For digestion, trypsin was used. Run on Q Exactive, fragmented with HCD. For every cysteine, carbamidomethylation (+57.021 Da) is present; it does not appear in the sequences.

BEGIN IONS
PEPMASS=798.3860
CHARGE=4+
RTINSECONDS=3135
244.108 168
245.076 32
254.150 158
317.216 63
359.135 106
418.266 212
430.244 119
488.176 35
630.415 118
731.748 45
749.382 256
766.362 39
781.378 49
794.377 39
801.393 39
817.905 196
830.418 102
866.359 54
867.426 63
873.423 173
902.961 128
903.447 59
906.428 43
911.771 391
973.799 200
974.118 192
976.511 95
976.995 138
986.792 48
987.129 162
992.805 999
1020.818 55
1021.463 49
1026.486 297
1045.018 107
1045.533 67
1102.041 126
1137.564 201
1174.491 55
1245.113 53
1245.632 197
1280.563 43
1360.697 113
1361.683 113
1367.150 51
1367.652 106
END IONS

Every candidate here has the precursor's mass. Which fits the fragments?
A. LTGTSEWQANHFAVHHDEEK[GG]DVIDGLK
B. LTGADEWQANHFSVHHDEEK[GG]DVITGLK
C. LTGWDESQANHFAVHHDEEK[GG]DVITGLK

C fits best.

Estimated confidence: firm, 99%
Interpreted peaks: 244.108 int GW, 245.076 int DE, 254.150 b3-H2O, 317.216 y3, 359.135 int GWD, 418.266 y4, 488.176 int GWDE, 630.415 y6, 749.382 y12++, 801.393 y20+++, 817.905 y13++, 830.418 y21+++, 873.423 y22+++, 902.961 y15++, 911.771 y23+++, 973.799 y24+++, 976.511 y16++, 992.805 y25+++, 1026.486 y26+++, 1045.018 y17++, 1102.041 y18++, 1137.564 y19++, 1245.113 y21++, 1360.697 y11, 1367.150 y23++, 1367.652 y23++ isotope